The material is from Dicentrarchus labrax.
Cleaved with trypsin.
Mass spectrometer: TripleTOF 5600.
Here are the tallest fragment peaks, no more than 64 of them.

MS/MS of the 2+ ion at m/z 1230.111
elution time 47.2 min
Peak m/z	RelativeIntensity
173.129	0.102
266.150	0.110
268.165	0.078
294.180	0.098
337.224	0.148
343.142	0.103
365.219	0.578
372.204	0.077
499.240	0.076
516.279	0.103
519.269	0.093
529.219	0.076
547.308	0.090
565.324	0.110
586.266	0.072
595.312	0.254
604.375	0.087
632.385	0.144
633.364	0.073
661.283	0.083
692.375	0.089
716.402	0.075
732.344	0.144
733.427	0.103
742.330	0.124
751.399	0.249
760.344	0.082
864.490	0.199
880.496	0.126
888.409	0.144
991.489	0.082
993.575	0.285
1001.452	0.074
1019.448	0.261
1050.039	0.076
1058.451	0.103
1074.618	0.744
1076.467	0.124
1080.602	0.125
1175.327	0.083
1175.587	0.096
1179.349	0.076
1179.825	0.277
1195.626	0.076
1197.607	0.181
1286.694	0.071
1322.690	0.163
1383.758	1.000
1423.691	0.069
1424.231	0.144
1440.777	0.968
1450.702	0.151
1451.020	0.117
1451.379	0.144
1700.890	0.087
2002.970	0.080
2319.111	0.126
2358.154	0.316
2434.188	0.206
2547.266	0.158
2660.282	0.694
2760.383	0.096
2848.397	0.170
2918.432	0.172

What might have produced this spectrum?
SSWWGGVQMGPPDPILGVTEAFK (prob. 99%)

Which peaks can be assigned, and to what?
294.18: y2 | 343.14: b3-H2O | 365.22: y3 | 529.22: b4-H2O | 595.31: y5 | 633.36: int. PPDPIL | 661.28: b6 | 692.38: y13^2+ | 742.33: b7-H2O | 751.40: y7 | 760.34: b7 | 864.49: y8 | 888.41: b8 | 1019.45: b9 | 1050.04: y20^2+ | 1058.45: b10-H2O | 1074.62: y10 | 1076.47: b10 | 1286.69: y12 | 1383.76: y13 | 1440.78: y14

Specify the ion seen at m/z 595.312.
It is y5 at m/z 595.312: the last 5 residues (TEAFK), charge 1+.